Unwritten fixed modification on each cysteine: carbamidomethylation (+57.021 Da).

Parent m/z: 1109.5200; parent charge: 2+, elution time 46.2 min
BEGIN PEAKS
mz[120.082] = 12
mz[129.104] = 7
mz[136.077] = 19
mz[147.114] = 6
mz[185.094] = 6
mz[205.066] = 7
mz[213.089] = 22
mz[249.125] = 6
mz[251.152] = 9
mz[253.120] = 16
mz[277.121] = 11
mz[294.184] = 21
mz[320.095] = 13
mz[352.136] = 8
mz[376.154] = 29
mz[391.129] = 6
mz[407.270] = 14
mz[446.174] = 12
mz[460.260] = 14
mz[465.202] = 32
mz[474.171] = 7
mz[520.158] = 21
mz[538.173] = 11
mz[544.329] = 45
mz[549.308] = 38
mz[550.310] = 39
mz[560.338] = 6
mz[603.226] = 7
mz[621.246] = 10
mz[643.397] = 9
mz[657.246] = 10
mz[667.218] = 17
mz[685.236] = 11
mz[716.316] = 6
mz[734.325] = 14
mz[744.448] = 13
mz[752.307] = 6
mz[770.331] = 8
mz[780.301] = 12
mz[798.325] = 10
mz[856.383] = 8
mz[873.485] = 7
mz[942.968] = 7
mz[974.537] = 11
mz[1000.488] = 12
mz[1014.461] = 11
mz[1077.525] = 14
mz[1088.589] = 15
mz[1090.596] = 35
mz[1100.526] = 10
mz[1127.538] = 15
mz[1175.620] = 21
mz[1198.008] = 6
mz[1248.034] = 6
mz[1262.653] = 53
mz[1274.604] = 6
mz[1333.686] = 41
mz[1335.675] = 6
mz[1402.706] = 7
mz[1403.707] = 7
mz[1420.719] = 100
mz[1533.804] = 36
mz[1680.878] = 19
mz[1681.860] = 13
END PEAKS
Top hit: SMDGM[Oxidation]FLSASSNTETVHIFK (prob. 99%)
Mods: oxidation on M5 | Elemental formula: C95H148N24O33S2 | Calculated mass: 2217.0082 Da | Precursor mass error: +7.8 ppm | Explained intensity: 63% | Bonds covered: 18 of 19 | Organism: Homo sapiens | Observed mass: 2217.025 Da | Stretches of unproven order: S1-M2
Labelled peaks: 120.082 is Imm-F, 129.104 is y1-H2O, 147.114 is y1, 205.066 is internal GM[Oxidation], 251.152 is internal HI, 294.184 is y2, 320.095 is internal DGM[Oxidation], 352.136 is internal GM[Oxidation]F, 391.129 is b4, 407.270 is y3, 474.171 is b5-CH4SO, 520.158 is b5-H2O, 538.173 is b5, 544.329 is y4, 643.397 is y5, 657.246 is a6, 667.218 is b6-H2O, 685.236 is b6, 734.325 is b7-CH4SO, 744.448 is y6, 770.331 is a7, 780.301 is b7-H2O, 798.325 is b7, 873.485 is y7, 942.968 is y17(2+), 974.537 is y8, 1000.488 is y18(2+), 1077.525 is p-CH4SO(2+), 1088.589 is y9, 1100.526 is p-H2O(2+), 1175.620 is y10, 1262.653 is y11, 1333.686 is y12, 1402.706 is y13-H2O, 1403.707 is y13-NH3, 1420.719 is y13, 1533.804 is y14, 1680.878 is y15

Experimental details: Sample source (organism): Homo sapiens. Method used for fragmentation: HCD.